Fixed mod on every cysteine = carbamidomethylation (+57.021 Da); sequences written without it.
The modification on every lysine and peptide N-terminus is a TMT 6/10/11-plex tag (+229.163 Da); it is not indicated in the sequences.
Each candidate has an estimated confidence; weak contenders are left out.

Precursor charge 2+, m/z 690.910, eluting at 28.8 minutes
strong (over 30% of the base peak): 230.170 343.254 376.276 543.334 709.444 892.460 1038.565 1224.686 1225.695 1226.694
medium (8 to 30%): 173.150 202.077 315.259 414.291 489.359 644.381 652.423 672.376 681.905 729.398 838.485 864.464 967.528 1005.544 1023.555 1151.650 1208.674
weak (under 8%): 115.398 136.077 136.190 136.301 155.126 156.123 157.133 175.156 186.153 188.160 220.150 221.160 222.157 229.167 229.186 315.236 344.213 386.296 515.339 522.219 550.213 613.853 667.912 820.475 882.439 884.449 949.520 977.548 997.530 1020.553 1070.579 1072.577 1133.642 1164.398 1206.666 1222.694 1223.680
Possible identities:
- LAEEGYIK	0.99
Modifications: only the fixed ones
Formula: C58[13C]8H107N11[15N]2O18
Monoisotopic mass: 1379.8066 Da
Intensity explained: 63%
Bond coverage: 7 of 7
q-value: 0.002
Interpreted peaks:
376.276 → y1
489.359 → y2
652.423 → y3
709.444 → y4
838.485 → y5
967.528 → y6
1038.565 → y7
343.254 → b1
414.291 → b2
543.334 → b3
672.376 → b4
729.398 → b5
892.460 → b6
1005.544 → b7
820.475 → y5-H2O
949.520 → y6-H2O
1020.553 → y7-H2O
315.259 → a1
386.296 → a2
515.339 → a3
644.381 → a4
864.464 → a6
977.548 → a7
681.905 → p-H2O(2+)
136.077 → imm Y
230.170 → cleaved tag

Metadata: Taxonomy: Chryseobacterium sp. P567. Sample conditions: strain: WX1; material: cells; time: 24 h; medium: doxycycline degradation medium. Protein digestion was performed with trypsin. Which instrument and fragmentation? Orbitrap Exploris 480 and HCD.